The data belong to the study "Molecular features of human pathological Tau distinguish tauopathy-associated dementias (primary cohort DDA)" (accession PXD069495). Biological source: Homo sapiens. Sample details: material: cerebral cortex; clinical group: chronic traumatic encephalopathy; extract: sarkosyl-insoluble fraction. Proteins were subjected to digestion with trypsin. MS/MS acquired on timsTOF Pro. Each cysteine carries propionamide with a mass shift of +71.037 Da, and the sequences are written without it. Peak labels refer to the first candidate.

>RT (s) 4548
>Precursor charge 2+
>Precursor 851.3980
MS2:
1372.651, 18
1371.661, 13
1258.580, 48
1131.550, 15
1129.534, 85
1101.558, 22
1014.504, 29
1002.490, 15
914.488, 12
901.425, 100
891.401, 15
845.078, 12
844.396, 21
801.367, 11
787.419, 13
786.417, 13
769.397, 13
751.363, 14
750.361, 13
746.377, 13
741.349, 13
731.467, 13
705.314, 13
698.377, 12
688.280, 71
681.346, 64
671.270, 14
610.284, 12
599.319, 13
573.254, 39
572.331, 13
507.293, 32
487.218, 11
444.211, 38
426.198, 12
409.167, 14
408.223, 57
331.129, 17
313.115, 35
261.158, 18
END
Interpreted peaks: 261.158 is y2 | 408.223 is y3 | 507.293 is y4 | 681.346 is y5 | 844.396 is y6 | 901.425 is y7 | 1014.504 is y8 | 1129.534 is y9 | 1258.580 is y10 | 1371.661 is y11 | 750.361 is y12^2+ | 331.129 is b3 | 444.211 is b4 | 573.254 is b5 | 688.280 is b6 | 801.367 is b7 | 741.349 is y12-18^2+ | 313.115 is b3-18 | 426.198 is b4-18
Ranking:
  DSQLEDLGYCVFNK (very strong)
PTMs: only the fixed ones
Molecular formula: C74H112N18O26S
Error: +5.8 ppm
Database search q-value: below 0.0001
Protein: Microtubule-associated protein 2 (MAP2, P11137)
Taxon: Homo sapiens
Precursor neutral mass: 1700.781 Da
Termini: one end was not made by the enzyme
Order not fixed by the main ion series: D1-S2, N13-K14